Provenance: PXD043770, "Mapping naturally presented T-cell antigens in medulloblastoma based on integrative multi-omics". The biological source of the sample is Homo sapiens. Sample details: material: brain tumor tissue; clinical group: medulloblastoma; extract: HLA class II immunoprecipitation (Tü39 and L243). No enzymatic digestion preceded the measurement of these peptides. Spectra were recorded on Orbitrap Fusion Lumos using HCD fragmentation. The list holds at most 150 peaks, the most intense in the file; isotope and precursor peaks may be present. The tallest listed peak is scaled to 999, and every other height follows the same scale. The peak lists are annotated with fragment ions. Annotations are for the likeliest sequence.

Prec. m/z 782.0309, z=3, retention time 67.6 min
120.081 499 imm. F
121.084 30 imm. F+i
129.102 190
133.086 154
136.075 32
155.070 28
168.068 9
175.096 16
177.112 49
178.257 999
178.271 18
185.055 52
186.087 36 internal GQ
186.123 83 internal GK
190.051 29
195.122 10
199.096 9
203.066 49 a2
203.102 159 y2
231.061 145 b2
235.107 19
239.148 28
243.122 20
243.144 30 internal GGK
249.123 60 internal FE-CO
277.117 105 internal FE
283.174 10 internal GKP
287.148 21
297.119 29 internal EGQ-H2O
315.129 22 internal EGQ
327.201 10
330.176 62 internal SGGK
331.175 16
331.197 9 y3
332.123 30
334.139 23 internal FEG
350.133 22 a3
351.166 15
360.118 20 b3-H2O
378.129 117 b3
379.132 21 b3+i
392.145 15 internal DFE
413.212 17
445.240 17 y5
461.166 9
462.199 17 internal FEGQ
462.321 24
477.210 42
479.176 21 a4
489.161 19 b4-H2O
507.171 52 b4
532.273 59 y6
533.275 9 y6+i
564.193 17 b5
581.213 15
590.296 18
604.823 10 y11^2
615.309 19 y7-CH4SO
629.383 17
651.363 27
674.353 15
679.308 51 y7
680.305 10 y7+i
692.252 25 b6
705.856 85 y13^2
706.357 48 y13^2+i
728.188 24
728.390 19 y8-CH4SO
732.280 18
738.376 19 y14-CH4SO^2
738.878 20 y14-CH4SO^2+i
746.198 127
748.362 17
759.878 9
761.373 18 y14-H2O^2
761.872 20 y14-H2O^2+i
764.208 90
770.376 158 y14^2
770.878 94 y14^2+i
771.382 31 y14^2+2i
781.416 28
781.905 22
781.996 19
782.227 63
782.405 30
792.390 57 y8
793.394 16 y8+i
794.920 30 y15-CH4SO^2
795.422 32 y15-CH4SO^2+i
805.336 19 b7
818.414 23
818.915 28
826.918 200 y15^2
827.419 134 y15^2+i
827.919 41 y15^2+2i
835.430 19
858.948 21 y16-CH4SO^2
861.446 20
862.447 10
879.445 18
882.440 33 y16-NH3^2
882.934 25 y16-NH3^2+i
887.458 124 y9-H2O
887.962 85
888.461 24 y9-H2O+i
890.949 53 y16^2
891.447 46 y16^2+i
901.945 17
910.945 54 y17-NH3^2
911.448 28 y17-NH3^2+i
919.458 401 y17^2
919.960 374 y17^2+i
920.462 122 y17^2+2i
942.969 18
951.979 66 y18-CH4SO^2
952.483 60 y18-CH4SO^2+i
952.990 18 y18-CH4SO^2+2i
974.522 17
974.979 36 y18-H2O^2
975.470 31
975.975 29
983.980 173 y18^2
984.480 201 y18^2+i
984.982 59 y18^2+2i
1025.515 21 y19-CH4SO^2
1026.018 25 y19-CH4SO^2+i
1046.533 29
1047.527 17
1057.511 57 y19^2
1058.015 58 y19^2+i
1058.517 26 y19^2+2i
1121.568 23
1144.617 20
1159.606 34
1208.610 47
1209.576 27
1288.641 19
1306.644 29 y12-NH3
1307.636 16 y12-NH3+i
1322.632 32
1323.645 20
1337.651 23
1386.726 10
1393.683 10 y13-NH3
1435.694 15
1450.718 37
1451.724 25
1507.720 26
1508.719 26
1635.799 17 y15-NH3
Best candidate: DDFEGQLESDRFLLM[+15.9949]SGGKPS
Estimated probability: 0.99
Other candidates: n/a
Modified residues: oxidation on M15; Formula: C100H154N26O37S; Calculated monoisotopic mass: 2343.0689 Da; Share of listed intensity explained: 62%; Cleavages seen: 14 of 20; Organism: Homo sapiens; Precursor neutral mass: 2343.071 Da